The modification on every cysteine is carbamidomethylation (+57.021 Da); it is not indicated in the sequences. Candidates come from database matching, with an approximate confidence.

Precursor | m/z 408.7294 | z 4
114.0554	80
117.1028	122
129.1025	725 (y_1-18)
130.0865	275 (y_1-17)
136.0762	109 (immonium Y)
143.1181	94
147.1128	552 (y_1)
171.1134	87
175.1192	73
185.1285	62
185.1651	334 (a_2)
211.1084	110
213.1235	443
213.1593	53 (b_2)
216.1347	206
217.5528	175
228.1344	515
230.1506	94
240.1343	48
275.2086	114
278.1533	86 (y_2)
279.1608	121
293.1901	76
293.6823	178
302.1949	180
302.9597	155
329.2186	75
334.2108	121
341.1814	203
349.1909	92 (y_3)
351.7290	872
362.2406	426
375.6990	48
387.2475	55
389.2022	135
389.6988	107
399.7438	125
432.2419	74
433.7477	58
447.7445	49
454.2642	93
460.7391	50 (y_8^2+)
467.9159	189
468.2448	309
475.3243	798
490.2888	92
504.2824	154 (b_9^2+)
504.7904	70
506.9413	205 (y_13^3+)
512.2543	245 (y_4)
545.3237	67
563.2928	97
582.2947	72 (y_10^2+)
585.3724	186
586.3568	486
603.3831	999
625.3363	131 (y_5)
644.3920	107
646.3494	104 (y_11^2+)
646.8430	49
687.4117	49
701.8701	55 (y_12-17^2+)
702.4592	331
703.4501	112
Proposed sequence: LVQKKDTGHIYAMK - 0.99
Formula: C73H122N20O20S; Precursor mass error: +1.2 ppm; Explained intensity: 26%; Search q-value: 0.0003; Source protein: Serine/threonine-protein kinase 38-like (STK38L, Q9Y2H1); Position in protein: 106-119; Organism: Homo sapiens; Measured neutral mass: 1630.888 Da

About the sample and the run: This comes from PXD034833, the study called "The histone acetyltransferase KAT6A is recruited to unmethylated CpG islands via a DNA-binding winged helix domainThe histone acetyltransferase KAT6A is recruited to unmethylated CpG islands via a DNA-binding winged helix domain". Material from Homo sapiens was analysed. Affinity purification–mass spectrometry to identify interaction partners of the histone acetyltransferase KAT6A. FLAG-HA-tagged wild-type KAT6A, a winged helix WH1 KQ-AA DNA-binding mutant and a FLAG-HA-GFP control were stably expressed in HEK293 cells and immunoprecipitated, in biological triplicates. Sample details: strain: HEK293; material: cells; extract: FLAG immunoprecipitation. Digested with trypsin. Spectra were acquired by HCD fragmentation; the instrument was Q Exactive HF.